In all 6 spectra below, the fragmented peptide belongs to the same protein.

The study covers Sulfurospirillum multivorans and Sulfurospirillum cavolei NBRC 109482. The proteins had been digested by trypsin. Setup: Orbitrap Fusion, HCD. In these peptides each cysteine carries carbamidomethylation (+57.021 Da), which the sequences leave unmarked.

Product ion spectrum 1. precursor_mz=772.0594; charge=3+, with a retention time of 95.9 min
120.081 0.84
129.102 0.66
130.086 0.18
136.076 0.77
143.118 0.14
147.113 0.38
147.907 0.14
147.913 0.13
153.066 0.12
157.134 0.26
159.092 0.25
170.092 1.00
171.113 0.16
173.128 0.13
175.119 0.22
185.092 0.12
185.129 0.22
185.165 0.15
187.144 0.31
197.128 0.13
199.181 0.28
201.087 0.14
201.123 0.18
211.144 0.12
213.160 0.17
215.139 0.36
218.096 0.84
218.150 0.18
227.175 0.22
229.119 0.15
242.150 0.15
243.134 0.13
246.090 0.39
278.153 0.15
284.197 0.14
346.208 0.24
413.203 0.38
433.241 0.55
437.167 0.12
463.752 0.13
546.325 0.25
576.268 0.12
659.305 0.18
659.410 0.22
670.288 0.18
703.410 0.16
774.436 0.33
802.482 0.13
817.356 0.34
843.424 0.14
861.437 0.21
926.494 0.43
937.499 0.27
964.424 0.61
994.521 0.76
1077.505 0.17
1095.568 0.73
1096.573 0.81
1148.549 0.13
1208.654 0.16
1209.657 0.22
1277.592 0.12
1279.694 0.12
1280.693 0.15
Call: NMPSIDYTLAITGYDLLSGAAK
Conf.: very high
Ion assignments:
129.102 y1-H2O+
130.086 y1-NH3+
136.076 immonium Y
147.113 y1+
201.123 y2-NH3+
218.096 a2+
218.150 y2+
246.090 b2+
346.208 y4+
413.203 int(PSID)
433.241 y5+
437.167 int(TGYD)
546.325 y6+
576.268 int(PSIDY)
659.410 y7+
774.436 y8+
937.499 y9+
994.521 y10+
1095.568 y11+
1096.573 y11+ iso1
1208.654 y12+
1209.657 y12+ iso1
1279.694 y13+
1280.693 y13+ iso1

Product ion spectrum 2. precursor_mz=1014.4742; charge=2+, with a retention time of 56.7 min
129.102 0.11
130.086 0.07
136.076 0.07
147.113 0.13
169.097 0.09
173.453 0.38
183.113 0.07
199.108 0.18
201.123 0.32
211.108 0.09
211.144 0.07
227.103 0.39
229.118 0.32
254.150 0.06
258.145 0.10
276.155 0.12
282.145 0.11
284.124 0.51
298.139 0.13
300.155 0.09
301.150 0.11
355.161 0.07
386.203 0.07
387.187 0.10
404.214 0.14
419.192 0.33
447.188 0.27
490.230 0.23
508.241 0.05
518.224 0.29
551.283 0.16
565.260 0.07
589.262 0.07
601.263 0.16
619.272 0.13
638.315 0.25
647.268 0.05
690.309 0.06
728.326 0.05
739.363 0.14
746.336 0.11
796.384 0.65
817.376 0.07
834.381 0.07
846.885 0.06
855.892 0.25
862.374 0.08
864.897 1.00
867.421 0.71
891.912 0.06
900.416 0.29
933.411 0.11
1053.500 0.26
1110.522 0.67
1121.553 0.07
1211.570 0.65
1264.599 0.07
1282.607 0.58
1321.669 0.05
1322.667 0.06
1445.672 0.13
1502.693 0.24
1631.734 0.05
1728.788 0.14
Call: EVAPEGYATGWAGTSFQEK
Conf.: very high
Ion assignments:
129.102 y1-H2O+
130.086 y1-NH3+
136.076 immonium Y
147.113 y1+
169.097 int(AP)
199.108 int(PE-CO)
201.123 a2+
211.108 b2-H2O+
227.103 int(PE)
229.118 b2+
258.145 y2-H2O+
276.155 y2+
282.145 b3-H2O+
284.124 int(PEG)
298.139 int(APE)
300.155 b3+
355.161 int(APEG)
386.203 y3-H2O+
387.187 y3-NH3+
404.214 y3+
447.188 int(PEGY)
508.241 b5-H2O+
518.224 int(PEGYA)
551.283 y4+
565.260 b6-H2O+
619.272 int(PEGYAT)
638.315 y5+
728.326 b7-H2O+
739.363 y6+
746.336 b7+
796.384 y7+
817.376 b8+
855.892 y16-H2O++
864.897 y16++
867.421 y8+
900.416 y17++
1053.500 y9+
1110.522 y10+
1211.570 y11+
1264.599 y12-H2O+
1282.607 y12+
1445.672 y13+
1502.693 y14+
1631.734 y15+
1728.788 y16+

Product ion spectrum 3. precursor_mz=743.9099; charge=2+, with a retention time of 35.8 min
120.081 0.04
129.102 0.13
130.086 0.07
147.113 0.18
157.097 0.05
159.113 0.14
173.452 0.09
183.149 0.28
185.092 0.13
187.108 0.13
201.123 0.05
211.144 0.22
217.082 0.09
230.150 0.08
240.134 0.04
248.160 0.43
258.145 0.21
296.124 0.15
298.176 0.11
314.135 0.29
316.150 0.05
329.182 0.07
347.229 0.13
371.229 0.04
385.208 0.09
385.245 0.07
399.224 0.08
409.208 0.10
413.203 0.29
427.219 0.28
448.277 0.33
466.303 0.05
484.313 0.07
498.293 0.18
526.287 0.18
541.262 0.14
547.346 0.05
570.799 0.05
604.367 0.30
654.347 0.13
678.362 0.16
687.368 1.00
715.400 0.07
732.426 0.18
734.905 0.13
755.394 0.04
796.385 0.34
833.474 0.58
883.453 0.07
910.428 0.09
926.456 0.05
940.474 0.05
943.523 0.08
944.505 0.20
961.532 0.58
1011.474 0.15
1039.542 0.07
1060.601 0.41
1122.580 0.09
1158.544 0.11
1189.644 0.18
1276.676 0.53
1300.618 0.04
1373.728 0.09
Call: LPSEVQTQGVTVTK
Conf.: very high
Ion assignments:
129.102 y1-H2O+
130.086 y1-NH3+
147.113 y1+
157.097 int(GV)
183.149 a2+
185.092 int(PS)
201.123 int(VT)
211.144 b2+
217.082 int(SE)
230.150 y2-H2O+
248.160 y2+
296.124 int(PSE-H2O)
298.176 b3+
314.135 int(PSE)
316.150 int(SEV)
347.229 y3+
399.224 a4+
409.208 b4-H2O+
413.203 int(PSEV)
427.219 b4+
448.277 y4+
498.293 a5+
526.287 b5+
541.262 int(PSEVQ)
547.346 y5+
604.367 y6+
654.347 b6+
678.362 y13-H2O++
687.368 y13++
715.400 y7-NH3+
732.426 y7+
734.905 precursor-H2O++
755.394 b7+
833.474 y8+
883.453 b8+
940.474 b9+
943.523 y9-H2O+
944.505 y9-NH3+
961.532 y9+
1039.542 b10+
1060.601 y10+
1122.580 b11-H2O+
1189.644 y11+
1276.676 y12+
1373.728 y13+
Apparently also in the isolation window: SVAAFTNPSTNSYK [z=2] - b2+ 187.108, b3+ 258.145, b4+ 329.182, y7+ 796.385, y8+ 910.428, y9+ 1011.474, y10+ 1158.544, y12+ 1300.618

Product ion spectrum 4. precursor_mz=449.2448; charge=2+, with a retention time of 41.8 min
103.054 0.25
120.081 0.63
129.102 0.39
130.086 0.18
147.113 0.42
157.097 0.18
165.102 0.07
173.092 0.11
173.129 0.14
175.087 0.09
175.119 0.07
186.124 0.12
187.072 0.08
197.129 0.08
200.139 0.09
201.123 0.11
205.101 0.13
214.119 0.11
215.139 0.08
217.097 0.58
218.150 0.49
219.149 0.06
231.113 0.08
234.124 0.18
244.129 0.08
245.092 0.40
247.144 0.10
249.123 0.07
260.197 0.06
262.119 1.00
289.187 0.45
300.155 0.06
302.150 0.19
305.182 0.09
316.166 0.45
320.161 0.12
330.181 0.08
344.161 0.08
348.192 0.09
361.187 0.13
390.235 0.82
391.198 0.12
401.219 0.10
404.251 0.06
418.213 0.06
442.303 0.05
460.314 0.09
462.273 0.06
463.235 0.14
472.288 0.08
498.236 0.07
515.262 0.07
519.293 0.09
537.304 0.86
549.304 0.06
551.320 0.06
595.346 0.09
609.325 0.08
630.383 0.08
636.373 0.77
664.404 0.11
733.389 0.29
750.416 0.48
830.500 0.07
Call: FNVFTAAK
Conf.: very high
Ion assignments:
120.081 immonium F
129.102 y1-H2O+
130.086 y1-NH3+
147.113 y1+
173.092 int(TA)
186.124 int(NV-CO)
200.139 y2-H2O+
201.123 y2-NH3+
214.119 int(NV)
218.150 y2+
219.149 int(VF-CO)
231.113 int(FT-H2O)
234.124 a2+
244.129 int(TAA)
245.092 b2-NH3+
247.144 int(VF)
249.123 int(FT)
262.119 b2+
289.187 y3+
302.150 int(FTA-H2O)
320.161 int(FTA)
330.181 int(VFT-H2O)
344.161 b3-NH3+
348.192 int(VFT)
361.187 b3+
390.235 y4+
391.198 int(FTAA)
519.293 y5-H2O+
537.304 y5+
636.373 y6+
733.389 y7-NH3+
750.416 y7+

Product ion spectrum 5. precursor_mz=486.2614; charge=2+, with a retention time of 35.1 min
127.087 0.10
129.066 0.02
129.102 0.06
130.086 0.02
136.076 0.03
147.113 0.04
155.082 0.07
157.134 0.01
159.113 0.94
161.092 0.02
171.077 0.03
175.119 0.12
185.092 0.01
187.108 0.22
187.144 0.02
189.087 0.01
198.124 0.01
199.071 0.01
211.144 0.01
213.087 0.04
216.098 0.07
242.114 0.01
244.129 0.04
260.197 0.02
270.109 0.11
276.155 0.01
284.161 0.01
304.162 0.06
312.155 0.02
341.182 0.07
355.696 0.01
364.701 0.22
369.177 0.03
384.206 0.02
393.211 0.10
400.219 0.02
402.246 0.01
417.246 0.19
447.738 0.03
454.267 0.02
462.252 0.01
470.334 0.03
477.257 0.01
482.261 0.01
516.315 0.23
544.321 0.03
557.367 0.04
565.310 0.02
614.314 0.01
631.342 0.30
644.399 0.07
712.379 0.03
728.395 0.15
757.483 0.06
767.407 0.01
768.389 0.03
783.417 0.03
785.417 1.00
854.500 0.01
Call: SVGPDVLER
Conf.: very high
Ion assignments:
127.087 int(GP-CO)
155.082 int(GP)
159.113 a2+
175.119 y1+
185.092 int(PD-CO)
187.108 b2+
213.087 int(PD)
244.129 b3+
270.109 int(GPD)
304.162 y2+
312.155 int(PDV)
341.182 b4+
355.696 y6-H2O++
364.701 y6++
369.177 int(VGPD)
384.206 y7-H2O++
393.211 y7++
400.219 y3-NH3+
417.246 y3+
477.257 precursor-H2O++
516.315 y4+
614.314 y5-NH3+
631.342 y5+
728.395 y6+
767.407 y7-H2O+
768.389 y7-NH3+
785.417 y7+

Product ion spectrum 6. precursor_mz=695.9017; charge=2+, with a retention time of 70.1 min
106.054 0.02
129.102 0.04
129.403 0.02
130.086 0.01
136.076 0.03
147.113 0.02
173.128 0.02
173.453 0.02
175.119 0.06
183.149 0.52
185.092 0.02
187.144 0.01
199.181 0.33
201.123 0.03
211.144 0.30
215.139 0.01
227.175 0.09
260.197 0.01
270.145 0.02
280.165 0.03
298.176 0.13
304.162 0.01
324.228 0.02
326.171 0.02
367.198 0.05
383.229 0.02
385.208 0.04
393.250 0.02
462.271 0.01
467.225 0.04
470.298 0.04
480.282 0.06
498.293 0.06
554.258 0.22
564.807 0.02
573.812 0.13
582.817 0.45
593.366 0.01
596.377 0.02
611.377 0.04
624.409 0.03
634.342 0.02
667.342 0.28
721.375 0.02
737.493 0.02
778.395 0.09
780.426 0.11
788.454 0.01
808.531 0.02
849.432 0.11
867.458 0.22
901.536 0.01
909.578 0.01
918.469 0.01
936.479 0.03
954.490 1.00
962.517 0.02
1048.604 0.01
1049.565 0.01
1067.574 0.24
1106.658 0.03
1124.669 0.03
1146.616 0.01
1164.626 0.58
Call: LIPLSSLISYER
Conf.: very high
Ion assignments:
136.076 immonium Y
173.128 int(LS-CO)
175.119 y1+
183.149 int(IP-CO)
199.181 a2+
201.123 int(LS)
211.144 int(IP)
227.175 b2+
280.165 int(PLS-H2O)
298.176 int(PLS)
304.162 y2+
324.228 b3+
385.208 int(PLSS)
467.225 y3+
498.293 int(PLSSL)
554.258 y4+
573.812 y10-H2O++
582.817 y10++
593.366 b6-H2O+
611.377 b6+
667.342 y5+
780.426 y6+
867.458 y7+
936.479 y8-H2O+
954.490 y8+
1049.565 y9-H2O+
1067.574 y9+
1146.616 y10-H2O+
1164.626 y10+

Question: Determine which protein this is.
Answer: RND efflux system, inner membrane transporter CmeB (SMUL_1360, A0AA86AKY8, Sulfurospirillum multivorans).

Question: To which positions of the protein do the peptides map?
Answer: LPSEVQTQGVTVTK (119-132), NMPSIDYTLAITGYDLLSGAAK (598-619), LIPLSSLISYER (795-806), SVGPDVLER (807-815), FNVFTAAK (816-823), EVAPEGYATGWAGTSFQEK (847-865).

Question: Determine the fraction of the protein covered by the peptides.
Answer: 8%, that is 84 of 1042 residues.